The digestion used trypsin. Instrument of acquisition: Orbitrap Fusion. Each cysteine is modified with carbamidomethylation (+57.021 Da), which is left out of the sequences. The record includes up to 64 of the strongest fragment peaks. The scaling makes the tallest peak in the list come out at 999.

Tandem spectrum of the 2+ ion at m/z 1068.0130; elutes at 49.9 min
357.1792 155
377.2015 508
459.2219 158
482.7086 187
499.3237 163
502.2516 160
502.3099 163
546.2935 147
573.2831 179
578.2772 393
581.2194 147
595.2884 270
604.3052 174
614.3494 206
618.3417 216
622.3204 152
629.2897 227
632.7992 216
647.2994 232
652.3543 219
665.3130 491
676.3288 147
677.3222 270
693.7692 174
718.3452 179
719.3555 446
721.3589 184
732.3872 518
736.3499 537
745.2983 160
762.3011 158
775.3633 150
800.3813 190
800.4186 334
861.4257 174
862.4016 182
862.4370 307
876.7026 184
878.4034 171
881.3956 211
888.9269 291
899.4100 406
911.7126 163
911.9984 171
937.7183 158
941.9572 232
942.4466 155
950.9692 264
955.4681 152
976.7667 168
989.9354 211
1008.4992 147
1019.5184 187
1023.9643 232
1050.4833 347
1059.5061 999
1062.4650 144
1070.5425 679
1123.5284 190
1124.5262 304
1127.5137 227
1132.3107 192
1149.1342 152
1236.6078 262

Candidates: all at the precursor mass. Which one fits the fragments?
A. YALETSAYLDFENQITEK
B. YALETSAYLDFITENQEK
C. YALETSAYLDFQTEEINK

A (YALETSAYLDFENQITEK). b and y ion matches: 13 for A, 11 for B and 10 for C.

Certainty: high
Ion assignments:
1059.51,p-NH3²⁺
736.35,b7
732.39,y6
377.20,y3
665.31,b6
899.41,b8
578.28,b5
950.97,y16²⁺
1236.61,y10
647.30,b6-H2O
941.96,y16-H2O²⁺
1127.51,b10
618.34,y5
881.40,b8-H2O
1123.53,y9
718.35,b7-H2O
861.43,y7
459.22,b4-H2O
942.45,y16-NH3²⁺
1008.50,y8